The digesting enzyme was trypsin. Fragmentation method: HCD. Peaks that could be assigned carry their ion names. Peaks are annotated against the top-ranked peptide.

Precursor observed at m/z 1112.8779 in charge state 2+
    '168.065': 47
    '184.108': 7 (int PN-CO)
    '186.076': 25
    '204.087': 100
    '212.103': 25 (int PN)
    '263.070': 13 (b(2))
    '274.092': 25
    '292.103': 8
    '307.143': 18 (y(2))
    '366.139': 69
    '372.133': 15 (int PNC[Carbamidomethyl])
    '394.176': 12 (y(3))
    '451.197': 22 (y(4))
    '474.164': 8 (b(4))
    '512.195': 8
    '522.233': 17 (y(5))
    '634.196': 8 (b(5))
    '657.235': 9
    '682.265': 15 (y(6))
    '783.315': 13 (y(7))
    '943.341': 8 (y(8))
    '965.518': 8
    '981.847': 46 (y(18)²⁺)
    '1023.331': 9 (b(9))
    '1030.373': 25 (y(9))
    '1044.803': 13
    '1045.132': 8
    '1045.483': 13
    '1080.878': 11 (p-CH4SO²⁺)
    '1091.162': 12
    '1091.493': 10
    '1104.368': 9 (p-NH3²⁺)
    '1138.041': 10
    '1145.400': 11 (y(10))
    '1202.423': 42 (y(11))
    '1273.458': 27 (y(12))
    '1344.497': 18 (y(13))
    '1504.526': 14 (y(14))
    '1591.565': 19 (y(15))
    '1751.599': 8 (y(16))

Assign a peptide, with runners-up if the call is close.
M[Oxidation]DPNC[Carbamidomethyl]SC[Carbamidomethyl]AAGDSC[Carbamidomethyl]TC[Carbamidomethyl]AGSC[Carbamidomethyl]K 99%

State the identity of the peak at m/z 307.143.
m/z 307.143 is labelled y(2), which refers to the last 2 residues (CK), charge 1+.